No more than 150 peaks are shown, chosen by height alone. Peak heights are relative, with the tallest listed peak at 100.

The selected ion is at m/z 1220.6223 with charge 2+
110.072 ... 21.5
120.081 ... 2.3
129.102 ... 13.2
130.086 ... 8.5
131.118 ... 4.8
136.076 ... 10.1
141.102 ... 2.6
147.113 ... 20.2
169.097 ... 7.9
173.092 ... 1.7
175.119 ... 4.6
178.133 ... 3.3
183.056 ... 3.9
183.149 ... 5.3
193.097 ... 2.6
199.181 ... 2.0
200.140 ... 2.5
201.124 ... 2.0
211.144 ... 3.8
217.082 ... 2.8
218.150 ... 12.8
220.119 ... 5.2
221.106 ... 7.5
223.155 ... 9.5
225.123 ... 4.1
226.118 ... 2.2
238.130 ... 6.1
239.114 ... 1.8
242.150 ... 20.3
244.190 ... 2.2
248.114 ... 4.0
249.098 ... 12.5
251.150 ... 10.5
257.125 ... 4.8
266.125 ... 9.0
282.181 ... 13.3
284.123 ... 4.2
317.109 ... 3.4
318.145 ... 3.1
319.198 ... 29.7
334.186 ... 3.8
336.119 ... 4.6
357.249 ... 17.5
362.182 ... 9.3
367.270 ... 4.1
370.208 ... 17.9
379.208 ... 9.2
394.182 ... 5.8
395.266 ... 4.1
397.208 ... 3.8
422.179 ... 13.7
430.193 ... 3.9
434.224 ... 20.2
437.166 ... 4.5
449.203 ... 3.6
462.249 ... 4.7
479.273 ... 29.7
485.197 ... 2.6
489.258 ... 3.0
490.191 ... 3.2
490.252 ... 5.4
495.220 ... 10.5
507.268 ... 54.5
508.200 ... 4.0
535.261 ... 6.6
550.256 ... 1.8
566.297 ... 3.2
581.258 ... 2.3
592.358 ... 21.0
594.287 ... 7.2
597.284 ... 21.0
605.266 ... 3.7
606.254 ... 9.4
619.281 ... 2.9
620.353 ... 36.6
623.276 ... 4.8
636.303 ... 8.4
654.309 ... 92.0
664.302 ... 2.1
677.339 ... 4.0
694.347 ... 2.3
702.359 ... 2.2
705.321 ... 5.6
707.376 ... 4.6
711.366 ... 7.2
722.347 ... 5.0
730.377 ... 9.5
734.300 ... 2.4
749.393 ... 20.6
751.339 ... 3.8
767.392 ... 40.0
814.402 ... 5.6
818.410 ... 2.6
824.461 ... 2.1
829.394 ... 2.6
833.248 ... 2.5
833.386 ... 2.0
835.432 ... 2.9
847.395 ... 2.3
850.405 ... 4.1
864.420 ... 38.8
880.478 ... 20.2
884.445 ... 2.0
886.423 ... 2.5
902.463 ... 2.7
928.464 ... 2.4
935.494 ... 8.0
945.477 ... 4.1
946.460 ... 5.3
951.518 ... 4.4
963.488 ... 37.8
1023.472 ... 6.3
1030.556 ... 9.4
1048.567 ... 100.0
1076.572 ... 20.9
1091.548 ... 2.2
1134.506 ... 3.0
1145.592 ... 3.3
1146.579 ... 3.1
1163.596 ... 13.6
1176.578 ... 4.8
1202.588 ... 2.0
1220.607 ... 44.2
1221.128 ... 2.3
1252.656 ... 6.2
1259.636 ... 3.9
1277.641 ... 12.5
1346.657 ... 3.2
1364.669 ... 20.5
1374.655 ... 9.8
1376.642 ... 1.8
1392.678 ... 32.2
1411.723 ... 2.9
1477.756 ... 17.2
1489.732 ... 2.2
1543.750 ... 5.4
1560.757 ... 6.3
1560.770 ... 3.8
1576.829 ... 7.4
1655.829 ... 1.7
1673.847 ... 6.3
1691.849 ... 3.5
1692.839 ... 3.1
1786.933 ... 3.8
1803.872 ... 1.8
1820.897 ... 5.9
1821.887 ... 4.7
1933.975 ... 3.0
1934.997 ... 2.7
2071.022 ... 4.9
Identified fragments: y1 = 147.113; y2 = 218.150; y3 = 319.198; y4 = 434.224; y5 = 597.284; y6 = 654.309; y7 = 767.392; y8 = 880.478; y9 = 951.518; y10 = 1048.567; y13 = 1364.669; y14 = 1477.756; y15 = 1576.829; y16 = 1691.849; y17 = 1820.897; y18 = 1933.975; y19 = 2071.022; b2 = 242.150; b3 = 370.208; b4 = 507.268; b5 = 620.353; b6 = 749.393; b7 = 864.420; b8 = 963.488; b9 = 1076.572; b10 = 1163.596; b11 = 1277.641; b12 = 1392.678; b13 = 1489.732; b14 = 1560.770; b15 = 1673.847; b16 = 1786.933; y1-18 = 129.102; y1-17 = 130.086; y2-18 = 200.140; y2-17 = 201.124; y6-18 = 636.303; y10-18 = 1030.556; y13-18 = 1346.657; y14-18^2 = 730.377; y17-17 = 1803.872; b2-17 = 225.123; b4-18 = 489.258; b7-17 = 847.395; b8-18 = 945.477; b8-17 = 946.460; b10-18 = 1145.592; b10-17 = 1146.579; b11-18 = 1259.636; b12-18 = 1374.655; b14-17 = 1543.750; b15-18 = 1655.829; a4 = 479.273; a5 = 592.358; a8 = 935.494; internal PA-28 = 141.102; internal PA = 169.097; internal TA = 173.092; internal DT = 217.082; internal HI-28 = 223.155; internal QH-28 = 238.130; internal HI = 251.150; internal QQ = 257.125; internal QH = 266.125; internal PAL = 282.181; internal DPA = 284.123; internal SND = 317.109; internal GYD = 336.119; internal QHI = 379.208; internal QQH = 394.182; internal PALI = 395.266; internal DPAL = 397.208; internal LSND = 430.193; internal GYDT = 437.166; internal IGYD = 449.203; internal HIED = 495.220; immonium H = 110.072; immonium Y = 136.076; y16 iso1 = 1692.839; y17 iso1 = 1821.887
Potential peptides:
1. IQQHIEDVLSNDPALIGYDTAK (confidence 99%)
PTMs: none | Elemental formula: C107H170N28O37 | Monoisotopic mass: 2439.2282 Da | Backbone bonds with an ion: 20 of 21 | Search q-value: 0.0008 | Observed mass: 2439.230 Da | Residues the ladder does not order: I1-Q2

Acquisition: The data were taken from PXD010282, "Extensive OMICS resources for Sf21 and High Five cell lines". Species in the dataset: Spodoptera frugiperda and Trichoplusia ni. Sample details: strain: Sf21; material: cells; extract: tryptic peptides, high pH reversed-phase prefractionated; method: MaxQuant Andromeda peak list, HCD FTMS. Enzyme used for proteolysis: trypsin. The peak lists were processed by MaxQuant, which moves fragments of known charge to their 1+ m/z.